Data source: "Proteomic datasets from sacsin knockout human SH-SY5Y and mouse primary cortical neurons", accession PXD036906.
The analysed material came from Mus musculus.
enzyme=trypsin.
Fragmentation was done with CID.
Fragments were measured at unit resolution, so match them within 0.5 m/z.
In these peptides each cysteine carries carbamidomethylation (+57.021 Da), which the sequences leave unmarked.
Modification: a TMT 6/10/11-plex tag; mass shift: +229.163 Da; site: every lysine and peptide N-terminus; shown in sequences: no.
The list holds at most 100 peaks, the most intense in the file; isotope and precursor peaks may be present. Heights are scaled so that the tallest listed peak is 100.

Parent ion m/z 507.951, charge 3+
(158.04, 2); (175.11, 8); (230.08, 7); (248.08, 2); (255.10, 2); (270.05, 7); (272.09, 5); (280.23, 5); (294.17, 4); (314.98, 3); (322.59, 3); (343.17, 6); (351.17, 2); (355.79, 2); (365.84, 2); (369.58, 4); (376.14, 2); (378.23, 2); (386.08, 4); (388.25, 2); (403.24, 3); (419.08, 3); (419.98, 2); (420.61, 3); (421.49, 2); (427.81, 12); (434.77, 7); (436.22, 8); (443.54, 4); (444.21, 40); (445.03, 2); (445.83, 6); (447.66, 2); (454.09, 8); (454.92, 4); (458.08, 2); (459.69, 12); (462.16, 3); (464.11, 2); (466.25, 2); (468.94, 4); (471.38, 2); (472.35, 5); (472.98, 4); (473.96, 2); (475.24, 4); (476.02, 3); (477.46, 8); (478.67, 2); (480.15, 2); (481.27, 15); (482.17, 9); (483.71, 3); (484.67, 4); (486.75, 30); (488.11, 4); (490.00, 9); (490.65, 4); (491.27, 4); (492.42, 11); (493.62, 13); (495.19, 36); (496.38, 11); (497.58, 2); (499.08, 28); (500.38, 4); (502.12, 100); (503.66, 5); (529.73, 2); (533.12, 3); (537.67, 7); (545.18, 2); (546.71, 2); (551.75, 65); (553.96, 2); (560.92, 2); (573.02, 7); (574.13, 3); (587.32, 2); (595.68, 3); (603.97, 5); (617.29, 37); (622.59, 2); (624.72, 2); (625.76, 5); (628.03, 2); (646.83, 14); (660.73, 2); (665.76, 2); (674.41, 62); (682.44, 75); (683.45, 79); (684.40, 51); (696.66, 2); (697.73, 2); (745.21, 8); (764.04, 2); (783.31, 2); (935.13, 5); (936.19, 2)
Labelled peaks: 175.11: y1+; 459.69: b5++ or y9-NH3++; 495.19: b6++; 502.12: parent-H2O+++; 551.75: b7++; 617.29: b8++; 674.41: b9++; 683.45: b3-H2O+
Top hit: KGGGCALMNR
Conf.: almost certain, 99%
Modified residues: only the fixed ones
Formula: C57[13C]8H114N18[15N]2O17S2
Calculated monoisotopic mass: 1520.8321 Da
Share of listed intensity explained: 40%
Bond coverage: 4 of 9
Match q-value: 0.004
Protein: tRNA-dihydrouridine(47) synthase [NAD(P)(+)]-like (Dus3l, Q91XI1)
Protein's organism: Mus musculus
Precursor neutral mass: 1520.831 Da